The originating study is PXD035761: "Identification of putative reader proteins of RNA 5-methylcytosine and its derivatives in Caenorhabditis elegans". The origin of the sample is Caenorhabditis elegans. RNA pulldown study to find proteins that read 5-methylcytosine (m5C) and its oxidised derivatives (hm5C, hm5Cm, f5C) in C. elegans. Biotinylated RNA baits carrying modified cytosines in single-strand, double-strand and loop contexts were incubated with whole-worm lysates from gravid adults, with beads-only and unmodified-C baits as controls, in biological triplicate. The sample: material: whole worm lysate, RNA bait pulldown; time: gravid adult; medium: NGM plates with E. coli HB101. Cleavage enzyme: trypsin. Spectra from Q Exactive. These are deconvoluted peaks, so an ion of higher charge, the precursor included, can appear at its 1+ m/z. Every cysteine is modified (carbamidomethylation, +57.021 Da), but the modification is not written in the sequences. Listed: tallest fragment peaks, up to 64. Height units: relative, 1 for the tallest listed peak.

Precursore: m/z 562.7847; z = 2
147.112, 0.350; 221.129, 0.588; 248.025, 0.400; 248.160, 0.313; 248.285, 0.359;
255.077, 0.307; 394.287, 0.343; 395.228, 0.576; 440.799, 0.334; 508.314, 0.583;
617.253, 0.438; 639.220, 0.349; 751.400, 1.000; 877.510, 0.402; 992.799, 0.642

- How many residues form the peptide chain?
  A total of 9 residues.

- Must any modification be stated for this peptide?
  Yes, it is modified: cyclisation to pyroglutamate on the N-terminus.

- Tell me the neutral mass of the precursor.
  The calculation (m/z − 1.00728) × 2 returns 1123.555 Da.

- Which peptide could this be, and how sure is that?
  #1 [Gln->pyro-Glu]-QYVNEIFTK	confident

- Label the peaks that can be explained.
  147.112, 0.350 [y1+]; 221.129, 0.588 [unassigned]; 248.025, 0.400 [unassigned]; 248.160, 0.313 [y2+]; 248.285, 0.359 [unassigned];
255.077, 0.307 [unassigned]; 394.287, 0.343 [unassigned]; 395.228, 0.576 [y3+]; 440.799, 0.334 [unassigned]; 508.314, 0.583 [y4+];
617.253, 0.438 [b5+]; 639.220, 0.349 [unassigned]; 751.400, 1.000 [y6+]; 877.510, 0.402 [unassigned]; 992.799, 0.642 [unassigned]

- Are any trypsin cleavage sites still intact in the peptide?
  It has none.

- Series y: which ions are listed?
  y1, y2, y3, y4 and y6.

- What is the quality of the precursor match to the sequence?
  The m/z should be 562.7848 in theory, so the error is -0.1 ppm.